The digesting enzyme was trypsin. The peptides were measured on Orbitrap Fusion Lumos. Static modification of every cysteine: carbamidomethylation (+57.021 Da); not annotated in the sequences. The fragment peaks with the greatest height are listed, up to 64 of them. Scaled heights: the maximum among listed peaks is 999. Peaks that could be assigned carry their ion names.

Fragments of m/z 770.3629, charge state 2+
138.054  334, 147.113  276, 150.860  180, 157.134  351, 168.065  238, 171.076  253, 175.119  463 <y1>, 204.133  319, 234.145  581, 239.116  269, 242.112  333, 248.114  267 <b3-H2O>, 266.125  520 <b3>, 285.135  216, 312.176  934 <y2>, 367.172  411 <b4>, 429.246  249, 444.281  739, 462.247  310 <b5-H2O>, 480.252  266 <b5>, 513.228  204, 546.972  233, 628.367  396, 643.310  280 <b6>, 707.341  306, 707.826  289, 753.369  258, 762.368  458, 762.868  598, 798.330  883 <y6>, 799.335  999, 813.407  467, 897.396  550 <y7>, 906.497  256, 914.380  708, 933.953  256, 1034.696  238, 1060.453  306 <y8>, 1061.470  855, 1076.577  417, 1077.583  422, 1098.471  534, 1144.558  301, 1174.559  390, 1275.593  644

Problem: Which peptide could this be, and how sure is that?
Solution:
#1 GAHTLYVPNCDHR (0.99)

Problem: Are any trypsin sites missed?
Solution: It has none.

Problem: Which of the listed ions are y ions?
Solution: y1, y2, y6, y7 and y8.

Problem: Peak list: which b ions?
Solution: b3, b4, b5 and b6.

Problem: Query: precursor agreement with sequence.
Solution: By calculation the m/z is 770.3597, which means an error of +4.2 ppm.